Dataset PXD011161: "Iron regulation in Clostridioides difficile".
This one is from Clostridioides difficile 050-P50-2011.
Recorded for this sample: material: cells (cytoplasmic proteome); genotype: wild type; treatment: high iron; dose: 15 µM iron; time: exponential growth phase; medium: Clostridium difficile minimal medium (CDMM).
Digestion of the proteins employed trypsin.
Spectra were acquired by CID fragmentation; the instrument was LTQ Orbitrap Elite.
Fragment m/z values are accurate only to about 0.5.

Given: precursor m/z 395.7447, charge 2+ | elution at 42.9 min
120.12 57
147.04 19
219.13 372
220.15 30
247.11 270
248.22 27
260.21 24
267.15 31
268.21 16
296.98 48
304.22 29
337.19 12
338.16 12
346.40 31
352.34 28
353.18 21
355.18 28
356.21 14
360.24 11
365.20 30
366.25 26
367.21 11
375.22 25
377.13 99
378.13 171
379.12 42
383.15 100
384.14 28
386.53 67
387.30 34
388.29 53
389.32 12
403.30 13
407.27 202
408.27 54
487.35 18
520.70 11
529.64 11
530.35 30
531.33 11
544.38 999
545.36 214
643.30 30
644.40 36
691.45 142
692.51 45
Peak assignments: 388.29 = y3; 544.38 = y5; 691.45 = y6; 346.40 = y6^2+; 247.11 = b2; 304.22 = b3; 403.30 = b4; 644.40 = b6; 219.13 = a2; 120.12 = immonium F; 389.32 = y3 13C; 545.36 = y5 13C; 692.51 = y6 13C
Possible sequences: {"VFGVLQK": "fairly high, 95%"}
Elemental formula: C38H63N9O9
Error: -0.0 ppm
Cleavages seen: 5 of 6
Measured neutral mass: 789.475 Da